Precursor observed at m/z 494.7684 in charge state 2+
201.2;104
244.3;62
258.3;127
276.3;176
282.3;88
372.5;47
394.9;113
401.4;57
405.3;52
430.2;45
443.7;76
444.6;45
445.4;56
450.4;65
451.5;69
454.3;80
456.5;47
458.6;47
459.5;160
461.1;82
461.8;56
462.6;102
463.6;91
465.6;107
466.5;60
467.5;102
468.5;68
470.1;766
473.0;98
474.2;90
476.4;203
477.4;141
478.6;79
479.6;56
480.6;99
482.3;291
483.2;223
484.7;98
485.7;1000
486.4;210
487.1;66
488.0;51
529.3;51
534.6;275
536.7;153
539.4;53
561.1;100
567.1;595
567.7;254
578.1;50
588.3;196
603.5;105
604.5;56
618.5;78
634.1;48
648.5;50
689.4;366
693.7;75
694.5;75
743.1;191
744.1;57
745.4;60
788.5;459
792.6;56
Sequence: VTVTESQPK
ID confidence: 0.99
Modifications: none; Elemental formula: C42H73N11O16; Precursor error: -1.4 ppm; Bond coverage: 4 of 8; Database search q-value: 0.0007; Observed mass: 987.522 Da
Peak assignments: {"b2": 201.2, "y2": 244.3, "b3-H2O": 282.3, "y7^2+": 394.9, "b4": 401.4, "p-H2O^2+": 485.7, "y5": 588.3, "y6": 689.4, "b7": 745.4, "y7": 788.5}

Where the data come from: Source organism: Magallana gigas. Recorded for this sample: material: gill mitochondria; extract: phosphoprotein-enriched mitochondrial proteins. Digestion of the proteins employed trypsin. MS2 resolution: low (0.5 m/z tolerance).